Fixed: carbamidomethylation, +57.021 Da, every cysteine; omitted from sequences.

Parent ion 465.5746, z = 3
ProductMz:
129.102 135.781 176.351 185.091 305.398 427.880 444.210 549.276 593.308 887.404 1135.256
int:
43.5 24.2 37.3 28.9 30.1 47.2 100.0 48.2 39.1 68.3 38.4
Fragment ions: 887.404 y7, 444.210 y7^2, 549.276 y9^2, 427.880 y11^3, 185.091 internal PS
Match: IPSPLPTHM[Oxidation]TER
Certainty: 0.60
Alternatives: anything else (prob. 0.40)

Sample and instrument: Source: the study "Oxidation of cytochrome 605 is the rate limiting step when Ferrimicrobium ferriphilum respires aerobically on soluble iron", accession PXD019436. Species of origin: Ferrimicrobium acidiphilum DSM 19497. Conditions of this sample: strain: DSM 19497; material: cells. Enzymatic digestion was performed using trypsin. Instrument: Orbitrap Fusion (fragmentation by HCD).